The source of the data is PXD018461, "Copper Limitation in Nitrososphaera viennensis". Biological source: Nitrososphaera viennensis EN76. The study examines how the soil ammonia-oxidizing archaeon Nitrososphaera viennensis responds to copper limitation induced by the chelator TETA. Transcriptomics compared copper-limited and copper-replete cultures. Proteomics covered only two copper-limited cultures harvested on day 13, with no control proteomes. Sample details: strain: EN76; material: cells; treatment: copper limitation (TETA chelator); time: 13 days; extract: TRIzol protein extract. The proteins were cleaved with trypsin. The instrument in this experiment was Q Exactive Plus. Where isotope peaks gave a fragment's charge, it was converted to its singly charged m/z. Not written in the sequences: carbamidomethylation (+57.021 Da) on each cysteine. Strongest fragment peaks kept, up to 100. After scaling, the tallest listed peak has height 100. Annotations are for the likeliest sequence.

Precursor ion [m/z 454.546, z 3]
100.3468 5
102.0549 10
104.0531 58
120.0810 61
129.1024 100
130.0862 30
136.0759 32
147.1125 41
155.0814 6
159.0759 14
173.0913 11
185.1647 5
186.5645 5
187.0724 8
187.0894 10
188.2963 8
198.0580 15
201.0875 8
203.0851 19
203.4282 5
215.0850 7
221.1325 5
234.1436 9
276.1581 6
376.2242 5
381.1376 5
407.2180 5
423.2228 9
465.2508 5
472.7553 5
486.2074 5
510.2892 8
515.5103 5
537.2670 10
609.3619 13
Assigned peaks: 147.11 (y1 +K), 276.16 (y2 +E), 423.22 (y3 +F), 537.27 (y4 +N), 129.10 (y1-H2O), 130.09 (y1-NH3), 215.09 (b2-CH4SO), 102.05 (E immonium), 104.05 (M immonium), 120.08 (F immonium)
Suggested sequence: M(+15.99)MAEAFKNFEK (confidence 50%) / MM(+15.99)AEAFKNFEK (confidence 40%)
Source protein: Heat shock protein Hsp20 (hsp20-4, A0A060HNB5) | Position in protein: 30-40 | Taxon: Nitrososphaera viennensis | Precursor neutral mass: 1360.616 Da